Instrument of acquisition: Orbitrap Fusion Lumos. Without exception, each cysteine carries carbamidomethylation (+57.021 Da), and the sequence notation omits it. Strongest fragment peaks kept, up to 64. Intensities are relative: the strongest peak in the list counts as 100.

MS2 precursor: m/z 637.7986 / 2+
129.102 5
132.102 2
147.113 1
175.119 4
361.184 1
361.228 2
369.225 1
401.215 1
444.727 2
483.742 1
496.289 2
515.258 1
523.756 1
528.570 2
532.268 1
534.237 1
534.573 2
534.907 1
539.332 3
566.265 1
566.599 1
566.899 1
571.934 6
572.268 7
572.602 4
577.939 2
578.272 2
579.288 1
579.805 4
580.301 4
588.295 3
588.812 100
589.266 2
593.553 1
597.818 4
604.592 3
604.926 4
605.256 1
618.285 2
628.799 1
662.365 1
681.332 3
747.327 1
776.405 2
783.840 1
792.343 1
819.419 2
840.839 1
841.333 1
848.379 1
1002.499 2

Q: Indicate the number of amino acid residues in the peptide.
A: Residues: 10.

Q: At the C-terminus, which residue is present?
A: Arginine (R).

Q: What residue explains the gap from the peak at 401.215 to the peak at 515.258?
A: Difference 114.043, in line with asparagine (N) (residue mass 114.043).

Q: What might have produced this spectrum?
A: {"LPREPS(+79.97)NPER": "99%"}

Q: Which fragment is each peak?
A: 175.119 y1+, 401.215 y3+, 483.742 y8-H3PO4++, 496.289 b4+, 515.258 y4+, 532.268 y9-H3PO4++, 572.268 y9-H2O++, 588.812 p-H3PO4++, 628.799 p-H2O++, 662.365 b6-H3PO4+, 681.332 y6-H3PO4+, 776.405 b7-H3PO4+, 1002.499 b9-H3PO4+

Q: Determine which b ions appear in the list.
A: b4.

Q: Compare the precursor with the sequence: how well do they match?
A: A theoretical m/z of 637.7981 puts the error at +0.8 ppm.

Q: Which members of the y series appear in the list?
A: y1, y3 and y4.

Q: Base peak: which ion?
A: m/z: 588.812 | Ion: p-H3PO4++ | Description: the whole peptide after loss of phosphoric acid